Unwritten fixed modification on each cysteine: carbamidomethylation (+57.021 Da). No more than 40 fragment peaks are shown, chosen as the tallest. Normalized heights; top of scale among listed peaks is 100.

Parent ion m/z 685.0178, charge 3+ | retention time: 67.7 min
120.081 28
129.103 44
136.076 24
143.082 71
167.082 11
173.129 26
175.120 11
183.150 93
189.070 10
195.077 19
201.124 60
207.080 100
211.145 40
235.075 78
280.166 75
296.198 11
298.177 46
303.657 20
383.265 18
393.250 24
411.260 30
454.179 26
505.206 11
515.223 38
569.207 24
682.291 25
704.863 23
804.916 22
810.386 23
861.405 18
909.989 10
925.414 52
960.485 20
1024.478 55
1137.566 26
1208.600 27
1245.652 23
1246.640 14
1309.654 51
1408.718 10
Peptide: M[+15.9949]SPLSIVTALVDKIDM[+15.9949]CK
Assignment confidence: 99%
Mods: oxidation on M1 and oxidation on M16; Elemental formula: C87H153N21O29S3; Calculated monoisotopic mass: 2052.0305 Da; Mass error: +0.5 ppm; Bonds covered: 12 of 17; Organism: Homo sapiens; Precursor neutral mass: 2052.032 Da
Assignments: 454.179 is y3, 569.207 is y4, 682.291 is y5, 810.386 is y6, 925.414 is y7, 1024.478 is y8, 1137.566 is y9, 1208.600 is y10, 1309.654 is y11, 1408.718 is y12, 704.863 is y12^2, 804.916 is y14^2, 909.989 is y16^2, 235.075 is b2, 129.103 is y1-H2O, 505.206 is y4-CH4SO, 960.485 is y8-CH4SO, 1245.652 is y11-CH4SO, 207.080 is a2, 173.129 is internal-LS-CO, 183.150 is internal-PL-CO, 201.124 is internal-LS, 211.145 is internal-PL, 280.166 is internal-SPL-H2O, 298.177 is internal-SPL, 411.260 is internal-PLSI

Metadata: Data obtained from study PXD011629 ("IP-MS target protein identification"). The sample: material: SDS-PAGE gel band of immunoprecipitate; treatment: immunoprecipitation with monoclonal antibody; extract: antibody pull-down, in-gel digest. Protease: trypsin. Fragmentation by HCD.